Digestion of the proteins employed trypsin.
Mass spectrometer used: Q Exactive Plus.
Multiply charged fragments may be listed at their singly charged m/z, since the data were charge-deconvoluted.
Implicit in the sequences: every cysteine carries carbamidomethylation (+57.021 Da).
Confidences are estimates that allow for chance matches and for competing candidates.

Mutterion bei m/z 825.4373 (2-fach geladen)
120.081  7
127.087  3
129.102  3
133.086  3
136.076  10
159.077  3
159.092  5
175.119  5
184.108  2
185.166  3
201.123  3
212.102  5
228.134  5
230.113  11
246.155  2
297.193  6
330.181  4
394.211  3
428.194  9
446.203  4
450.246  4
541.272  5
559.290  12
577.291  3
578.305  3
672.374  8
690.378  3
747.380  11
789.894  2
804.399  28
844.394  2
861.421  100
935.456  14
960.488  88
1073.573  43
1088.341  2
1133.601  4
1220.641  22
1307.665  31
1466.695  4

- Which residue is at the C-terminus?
  R = arginine.

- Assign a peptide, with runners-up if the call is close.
  AGTLSFIVGGPAEGFAR [0.99]

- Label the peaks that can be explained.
  120.081 = imm(F) | 159.077 = internal GT | 175.119 = y1 | 201.123 = internal LS | 212.102 = b3-H2O | 230.113 = b3 | 246.155 = y2 | 450.246 = y4 | 559.290 = b6-H2O | 577.291 = b6 | 672.374 = b7-H2O | 690.378 = b7 | 747.380 = y7 | 804.399 = y8 | 844.394 = y9-NH3 | 861.421 = y9 | 960.488 = y10 | 1073.573 = y11 | 1220.641 = y12 | 1307.665 = y13

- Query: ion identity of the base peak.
  The m/z 861.421 peak is y9, meaning the last 9 residues (GGPAEGFAR), charge 1+.

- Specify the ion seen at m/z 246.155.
  That peak, m/z 246.155, is y2: the last 2 residues (AR), charge 1+.

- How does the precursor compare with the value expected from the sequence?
  A theoretical m/z of 825.4359 puts the error at +1.7 ppm.